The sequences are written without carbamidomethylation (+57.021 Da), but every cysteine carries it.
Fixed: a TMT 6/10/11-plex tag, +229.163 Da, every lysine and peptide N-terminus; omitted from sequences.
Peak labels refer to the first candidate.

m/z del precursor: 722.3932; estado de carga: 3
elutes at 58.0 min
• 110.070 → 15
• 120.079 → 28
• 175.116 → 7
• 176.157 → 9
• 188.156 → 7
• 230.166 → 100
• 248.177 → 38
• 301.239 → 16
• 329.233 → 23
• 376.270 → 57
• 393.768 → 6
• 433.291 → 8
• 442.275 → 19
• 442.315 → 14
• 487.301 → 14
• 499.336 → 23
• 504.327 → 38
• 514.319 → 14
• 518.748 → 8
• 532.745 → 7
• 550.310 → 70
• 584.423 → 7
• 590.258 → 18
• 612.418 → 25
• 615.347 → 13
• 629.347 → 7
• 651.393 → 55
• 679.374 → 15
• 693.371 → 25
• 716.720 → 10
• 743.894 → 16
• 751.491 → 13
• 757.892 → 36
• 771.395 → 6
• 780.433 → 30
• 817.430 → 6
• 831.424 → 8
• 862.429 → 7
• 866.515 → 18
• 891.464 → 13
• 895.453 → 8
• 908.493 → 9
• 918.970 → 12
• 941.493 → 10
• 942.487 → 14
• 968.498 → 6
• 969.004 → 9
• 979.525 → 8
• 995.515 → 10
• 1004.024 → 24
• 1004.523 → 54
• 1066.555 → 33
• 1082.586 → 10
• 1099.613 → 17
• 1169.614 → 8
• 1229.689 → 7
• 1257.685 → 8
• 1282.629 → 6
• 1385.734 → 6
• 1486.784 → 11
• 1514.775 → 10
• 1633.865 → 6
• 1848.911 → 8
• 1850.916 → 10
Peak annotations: 230.166 = whole tag | 550.310 = b8++ | 376.270 = y1 | 651.393 = y3 | 504.327 = y2 | 757.892 = b12++ | 1066.555 = y7 | 780.433 = y4 | 120.079 = imm. F | 693.371 = b11++ | 612.418 = b4 | 329.233 = b1 | 499.336 = b3 | 442.275 = b6++ | 866.515 = b6-NH3 | 1099.613 = b8 | 301.239 = a1 | 442.315 = b2 | 487.301 = y2-NH3 | 751.491 = b5-NH3 | 891.464 = y5-NH3 | 918.970 = y14++ | 1486.784 = a12 | 1082.586 = b8-NH3 | 1514.775 = b12 | 716.720 = p-NH3+++ | 908.493 = y5 | 831.424 = b13++ | 1169.614 = b9-NH3 | 1257.685 = b10 | 895.453 = b14++ | 979.525 = y6 | 629.347 = b10++ | 862.429 = y13++ | 1229.689 = a10 | 584.423 = a4 | 1282.629 = y9 | 1385.734 = b11
Best candidate: VLGIRDTDSAQEFQK (99%)
Modifications: only the fixed ones | Formula: C89[13C]8H159N23[15N]2O30 | Mass error: -14.6 ppm | Share of listed intensity explained: 70% | Bond coverage: 12 of 14 | Protein: Pyridine nucleotide-disulfide oxidoreductase domain-containing protein 1 (Pyroxd1, Q3TMV7) | Location: 125-139 | Protein's organism: Mus musculus | Measured neutral mass: 2164.158 Da

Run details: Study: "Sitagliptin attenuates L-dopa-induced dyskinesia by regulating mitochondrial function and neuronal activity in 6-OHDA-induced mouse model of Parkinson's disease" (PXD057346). The biological material was derived from Mus musculus. The sample: run type: fraction series; material: striatum; mixed conditions: vehicle + L-dopa and sitagliptin + L-dopa; fraction: fraction 01. The enzyme used for digestion was trypsin. Fragmentation by HCD; spectra measured on Orbitrap Exploris 240.